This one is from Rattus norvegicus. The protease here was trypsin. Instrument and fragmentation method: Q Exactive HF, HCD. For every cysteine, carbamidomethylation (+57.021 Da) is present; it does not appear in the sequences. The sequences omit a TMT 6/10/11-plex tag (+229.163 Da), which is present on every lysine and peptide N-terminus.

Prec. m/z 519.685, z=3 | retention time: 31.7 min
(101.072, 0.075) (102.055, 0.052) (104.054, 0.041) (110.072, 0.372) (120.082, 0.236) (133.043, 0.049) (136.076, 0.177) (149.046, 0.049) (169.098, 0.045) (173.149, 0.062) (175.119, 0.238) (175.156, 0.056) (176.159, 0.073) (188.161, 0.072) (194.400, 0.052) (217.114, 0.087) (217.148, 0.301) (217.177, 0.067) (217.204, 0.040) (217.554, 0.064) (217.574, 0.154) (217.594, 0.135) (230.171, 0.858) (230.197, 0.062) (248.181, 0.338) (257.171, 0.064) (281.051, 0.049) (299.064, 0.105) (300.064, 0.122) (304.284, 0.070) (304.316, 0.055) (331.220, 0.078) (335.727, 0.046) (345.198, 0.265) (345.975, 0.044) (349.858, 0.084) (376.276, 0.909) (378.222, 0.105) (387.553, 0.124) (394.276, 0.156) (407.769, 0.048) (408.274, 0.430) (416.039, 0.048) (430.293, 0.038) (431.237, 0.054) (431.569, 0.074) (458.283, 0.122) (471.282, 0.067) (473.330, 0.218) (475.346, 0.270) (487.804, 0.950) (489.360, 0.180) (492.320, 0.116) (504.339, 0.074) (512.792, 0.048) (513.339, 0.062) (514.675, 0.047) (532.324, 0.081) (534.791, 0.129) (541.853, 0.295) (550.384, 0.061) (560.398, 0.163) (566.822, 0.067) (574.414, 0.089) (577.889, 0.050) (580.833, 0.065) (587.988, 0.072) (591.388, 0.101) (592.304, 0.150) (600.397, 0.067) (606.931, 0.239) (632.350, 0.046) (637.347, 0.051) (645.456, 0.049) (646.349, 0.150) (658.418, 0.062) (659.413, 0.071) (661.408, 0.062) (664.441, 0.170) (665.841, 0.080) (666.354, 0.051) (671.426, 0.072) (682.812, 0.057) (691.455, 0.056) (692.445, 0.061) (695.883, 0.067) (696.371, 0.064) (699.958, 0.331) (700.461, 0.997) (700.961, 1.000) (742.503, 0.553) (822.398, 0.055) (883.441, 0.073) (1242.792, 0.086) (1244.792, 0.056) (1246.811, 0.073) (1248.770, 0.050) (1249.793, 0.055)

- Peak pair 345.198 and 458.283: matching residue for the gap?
  Gap 113.085: leucine or isoleucine (L/I), residue mass 113.084.

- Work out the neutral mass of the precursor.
  Neutral mass: 1556.033 Da; formula: (m/z − 1.00728) × 3.

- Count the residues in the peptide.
  8 residues in total.

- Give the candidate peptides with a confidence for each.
  DLKPAVVK
ID confidence: near certain, 99%
Runners-up: none close

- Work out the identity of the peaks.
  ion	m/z
tag ion	230.171
b1	345.198
y1	376.276
b3^2	408.274
b2	458.283
y2	475.346
b5^2	492.320
b6^2	541.853
y6^2	550.384
y3	574.414
b7^2	591.388
y7^2	606.931
y4	645.456
y5	742.503

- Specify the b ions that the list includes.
  b1, b2, b3, b5, b6 and b7.

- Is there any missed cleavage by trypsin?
  No missed sites.